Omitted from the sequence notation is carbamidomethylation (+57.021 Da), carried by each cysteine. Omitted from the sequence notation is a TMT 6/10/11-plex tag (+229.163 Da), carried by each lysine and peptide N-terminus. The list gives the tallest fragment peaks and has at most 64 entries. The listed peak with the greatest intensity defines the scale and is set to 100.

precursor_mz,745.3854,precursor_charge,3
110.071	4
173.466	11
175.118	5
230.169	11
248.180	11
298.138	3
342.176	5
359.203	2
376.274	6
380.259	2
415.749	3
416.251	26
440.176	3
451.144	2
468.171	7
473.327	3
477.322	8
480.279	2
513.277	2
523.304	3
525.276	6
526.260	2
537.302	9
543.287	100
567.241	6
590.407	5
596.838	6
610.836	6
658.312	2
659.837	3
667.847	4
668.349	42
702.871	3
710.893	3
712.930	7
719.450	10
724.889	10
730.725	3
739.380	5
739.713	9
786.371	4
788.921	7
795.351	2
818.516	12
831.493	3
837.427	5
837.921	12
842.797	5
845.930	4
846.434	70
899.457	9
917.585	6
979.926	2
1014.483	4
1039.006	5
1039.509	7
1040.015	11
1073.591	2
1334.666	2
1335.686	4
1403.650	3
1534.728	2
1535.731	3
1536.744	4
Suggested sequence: KEDQNFDLQDPSPSR [0.99]
PTMs: only the fixed ones
Molecular formula: C90[13C]8H154N24[15N]2O33
Precursor error: -1.7 ppm
Share of listed intensity explained: 67%
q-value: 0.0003
Protein's organism: Chaetomium thermophilum
Neutral mass: 2233.134 Da
Residues the ladder does not order: K1-D3, P11-S12, P13-S14
Marked peaks: 175.118 = y_1, 359.203 = y_3, 543.287 = y_5, 658.312 = y_6, 786.371 = y_7, 899.457 = y_8, 1014.483 = y_9, 1403.650 = y_12, 831.493 = b_3, 416.251 = b_3++, 480.279 = b_4++, 1073.591 = b_5, 537.302 = b_5++, 610.836 = b_6++, 1335.686 = b_7, 668.349 = b_7++, 724.889 = b_8++, 788.921 = b_9++, 846.434 = b_10++, 342.176 = y_3-NH3, 525.276 = y_5-H2O, 526.260 = y_5-NH3, 659.837 = b_7-NH3++, 837.427 = b_10-H2O++, 837.921 = b_10-NH3++, 739.380 = prec-H2O+++, 739.713 = prec-NH3+++, 230.169 = cleaved tag

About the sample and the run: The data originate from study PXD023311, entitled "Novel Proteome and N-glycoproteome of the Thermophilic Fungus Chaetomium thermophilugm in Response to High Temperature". This sample is of Thermochaetoides thermophila origin. Proteins were cut into peptides with trypsin. Recorded with HCD fragmentation (instrument: Q Exactive Plus).